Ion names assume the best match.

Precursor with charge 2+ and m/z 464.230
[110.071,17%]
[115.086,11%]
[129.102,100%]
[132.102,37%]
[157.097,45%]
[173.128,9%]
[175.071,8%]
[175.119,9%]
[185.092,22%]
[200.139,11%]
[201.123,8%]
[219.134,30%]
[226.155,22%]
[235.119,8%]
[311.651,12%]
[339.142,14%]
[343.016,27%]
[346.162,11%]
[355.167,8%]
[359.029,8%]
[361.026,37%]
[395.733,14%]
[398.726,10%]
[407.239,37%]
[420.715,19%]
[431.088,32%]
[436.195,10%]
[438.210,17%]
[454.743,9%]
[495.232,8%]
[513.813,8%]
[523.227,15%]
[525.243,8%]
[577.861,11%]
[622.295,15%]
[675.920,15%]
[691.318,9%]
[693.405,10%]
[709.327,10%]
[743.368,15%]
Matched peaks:
immonium H	110.071
y1	132.102
a2	157.097
b2	185.092
y2-H2O	201.123
y2	219.134
b6++	311.651
int. SNH	339.142
b7-H2O++	346.162
b7++	355.167
y8++	420.715
int. PSNH	436.195
int. SNHV	438.210
a5	495.232
b5	523.227
b6	622.295
b7-H2O	691.318
b7	709.327
y7	743.368
Matches: {"SPSNHVSSL": 0.99}
Chemical formula: C38H62N12O15
Monoisotopic mass: 926.4458 Da
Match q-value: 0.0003

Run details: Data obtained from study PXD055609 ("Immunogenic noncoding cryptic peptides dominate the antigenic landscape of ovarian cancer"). Material from Homo sapiens was analysed. Tumor tissue or ascites cells lysed in detergent buffer, precleared on Protein A-Sepharose, HLA class I-peptide complexes immunoaffinity-enriched, peptides eluted with 1% TFA and C18 stage-tip purified; LC-MS/MS on Orbitrap Eclipse, searched against RNA-seq-derived noncoding database. Was there a digestion step? No, the peptides were measured without protease treatment. Fragmentation by HCD; spectra measured on Orbitrap Eclipse.